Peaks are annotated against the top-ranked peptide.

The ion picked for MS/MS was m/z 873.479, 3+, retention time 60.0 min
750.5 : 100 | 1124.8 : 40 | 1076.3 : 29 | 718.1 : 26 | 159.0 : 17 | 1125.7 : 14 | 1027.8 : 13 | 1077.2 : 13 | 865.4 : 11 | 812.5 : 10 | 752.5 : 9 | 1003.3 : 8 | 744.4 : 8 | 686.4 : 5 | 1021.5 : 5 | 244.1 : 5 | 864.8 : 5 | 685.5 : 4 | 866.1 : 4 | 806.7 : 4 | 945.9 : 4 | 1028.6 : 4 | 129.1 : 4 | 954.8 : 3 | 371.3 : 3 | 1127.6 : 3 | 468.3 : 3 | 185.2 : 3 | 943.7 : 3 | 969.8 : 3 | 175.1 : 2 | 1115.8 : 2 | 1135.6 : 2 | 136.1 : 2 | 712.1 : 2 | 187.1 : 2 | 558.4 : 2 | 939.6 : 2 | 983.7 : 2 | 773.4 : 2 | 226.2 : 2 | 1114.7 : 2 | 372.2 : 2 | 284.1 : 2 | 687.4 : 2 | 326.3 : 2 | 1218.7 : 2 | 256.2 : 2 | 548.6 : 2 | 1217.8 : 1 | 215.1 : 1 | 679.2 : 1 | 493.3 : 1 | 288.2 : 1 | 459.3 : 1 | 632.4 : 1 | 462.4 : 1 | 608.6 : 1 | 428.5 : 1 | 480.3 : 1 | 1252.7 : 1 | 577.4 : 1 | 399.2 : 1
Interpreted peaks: 129.1 (y(1)-H2O) | 159.0 (imm(W)) | 185.2 (b(2)) | 244.1 (y(2)) | 371.3 (b(3)) | 468.3 (b(4)) | 558.4 (y(5)) | 686.4 (y(6)) | 687.4 (y(6) iso1) | 718.1 (y(22)³⁺) | 750.5 (y(23)³⁺) | 812.5 (y(24)³⁺) | 943.7 (y(19)²⁺) | 1027.8 (y(21)²⁺) | 1076.3 (y(22)²⁺) | 1124.8 (y(23)²⁺)
Candidate: IAWPPPAELGGSGSALEEGIKVSKPK (99%)
PTMs: none
Matched intensity: 63%
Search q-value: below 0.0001
Protein: LIM domain and actin-binding protein 1 (Lima1, Q9ERG0)
Residues: 528-553

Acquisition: The sample is from Mus musculus. Conditions of this sample: strain: TX1072 female embryonic stem cell line or derived clone; material: embryonic stem cell nuclear extract; extract: anti-FLAG immunoprecipitation, on-bead digest. Protein cleavage by trypsin. Instrument and fragmentation method: Orbitrap Fusion, HCD. Low-resolution MS/MS; allow 0.5 m/z on fragment masses.